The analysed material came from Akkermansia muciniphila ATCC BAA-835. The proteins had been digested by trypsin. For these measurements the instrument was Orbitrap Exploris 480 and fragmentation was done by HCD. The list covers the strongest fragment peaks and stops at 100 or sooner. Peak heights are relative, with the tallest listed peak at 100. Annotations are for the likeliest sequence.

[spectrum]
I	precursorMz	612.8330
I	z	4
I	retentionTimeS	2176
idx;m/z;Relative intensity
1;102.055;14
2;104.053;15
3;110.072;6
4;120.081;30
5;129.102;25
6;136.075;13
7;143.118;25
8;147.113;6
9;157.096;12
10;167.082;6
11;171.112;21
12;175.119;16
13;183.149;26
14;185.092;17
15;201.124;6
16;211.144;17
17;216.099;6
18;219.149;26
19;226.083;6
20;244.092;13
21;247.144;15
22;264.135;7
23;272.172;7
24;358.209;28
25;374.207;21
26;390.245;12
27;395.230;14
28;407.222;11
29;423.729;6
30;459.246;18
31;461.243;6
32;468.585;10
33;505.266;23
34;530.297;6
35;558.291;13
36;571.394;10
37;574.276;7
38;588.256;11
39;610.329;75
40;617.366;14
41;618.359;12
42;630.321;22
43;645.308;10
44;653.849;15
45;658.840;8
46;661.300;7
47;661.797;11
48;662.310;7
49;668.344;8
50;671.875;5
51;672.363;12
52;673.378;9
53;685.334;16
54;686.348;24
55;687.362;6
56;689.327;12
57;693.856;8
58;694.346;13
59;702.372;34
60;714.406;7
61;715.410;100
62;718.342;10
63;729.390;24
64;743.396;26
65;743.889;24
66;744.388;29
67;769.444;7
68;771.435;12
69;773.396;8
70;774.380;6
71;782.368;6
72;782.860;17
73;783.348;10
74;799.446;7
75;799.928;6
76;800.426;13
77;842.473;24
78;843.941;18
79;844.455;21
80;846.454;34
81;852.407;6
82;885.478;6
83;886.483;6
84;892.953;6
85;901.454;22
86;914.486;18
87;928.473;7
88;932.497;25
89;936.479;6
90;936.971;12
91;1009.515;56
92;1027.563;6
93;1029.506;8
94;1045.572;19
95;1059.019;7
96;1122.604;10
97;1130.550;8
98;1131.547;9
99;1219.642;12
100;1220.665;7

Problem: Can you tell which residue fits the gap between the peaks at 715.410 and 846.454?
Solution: For a gap of 131.044, the match is methionine (M), with residue mass 131.040.

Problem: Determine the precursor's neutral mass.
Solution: Applying (m/z − 1.00728) × 4 yields 2447.303 Da.

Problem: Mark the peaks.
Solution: 175.119 is y1 +R; 390.245 is y3 +SK; 505.266 is y4 +D; 618.359 is y5 +I; 715.410 is y6 +P; 358.209 is y6++; 846.454 is y7 +M; 423.729 is y7++; 1009.515 is y8 +Y; 1122.604 is y9 +I; 1219.642 is y10 +P; 610.329 is y10++; 407.222 is y10+++; 653.849 is y11++ +S; 702.372 is y12++ +P; 468.585 is y12+++; 247.144 is b2 +FV; 617.366 is b5 +LKE; 714.406 is b6 +P; 932.497 is b8 +MS; 1045.572 is b9 +L; 693.856 is y12-NH3++; 914.486 is b8-H2O; 1027.563 is b9-H2O; 219.149 is a2; 157.096 is internal PS-CO; 167.082 is internal PS-H2O; 183.149 is internal LP-CO; 185.092 is internal PS; 201.124 is internal SL; 211.144 is internal LP; 374.207 is internal PIY; 395.230 is internal LPSP; 461.243 is internal SPIY; 558.291 is internal PSPIY; 102.055 is imm(E); 104.053 is imm(M); 120.081 is imm(F); 136.075 is imm(Y)

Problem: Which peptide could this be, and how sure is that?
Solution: FVLKEPMSLPSPIYMPIDSKR
Certainty: 99%
Probable second peptide in the scan: VASSRLDIVNEADSLVQKTQQQADHFR/5 at m/z 611.92, with 171.112 is b2; 459.246 is y3; 574.276 is y4; 645.308 is y5; 729.390 is b7; 842.473 is b8